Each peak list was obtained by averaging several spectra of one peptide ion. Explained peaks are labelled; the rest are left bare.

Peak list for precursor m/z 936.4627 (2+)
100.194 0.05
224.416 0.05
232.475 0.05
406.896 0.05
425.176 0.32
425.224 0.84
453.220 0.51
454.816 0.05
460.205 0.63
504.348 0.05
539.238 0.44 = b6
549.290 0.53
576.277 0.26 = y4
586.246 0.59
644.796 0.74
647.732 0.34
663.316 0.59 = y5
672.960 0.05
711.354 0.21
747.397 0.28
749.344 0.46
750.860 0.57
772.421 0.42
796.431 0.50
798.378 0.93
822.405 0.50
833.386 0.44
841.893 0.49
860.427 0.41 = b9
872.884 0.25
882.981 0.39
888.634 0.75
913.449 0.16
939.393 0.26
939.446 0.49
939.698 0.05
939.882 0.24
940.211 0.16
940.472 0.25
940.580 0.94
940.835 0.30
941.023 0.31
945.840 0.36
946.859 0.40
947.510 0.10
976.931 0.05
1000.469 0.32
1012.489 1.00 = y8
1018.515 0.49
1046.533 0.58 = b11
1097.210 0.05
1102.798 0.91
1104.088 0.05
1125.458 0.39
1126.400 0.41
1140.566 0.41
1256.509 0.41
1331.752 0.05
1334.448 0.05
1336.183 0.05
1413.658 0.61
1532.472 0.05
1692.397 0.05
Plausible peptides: {"SGGHISHALSVYSC(+57.02)QLR": 0.90}
Calculated mass: 1870.9108 Da; Matched intensity: 14%

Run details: The sample material stems from Zea mays. Fragmented using CID.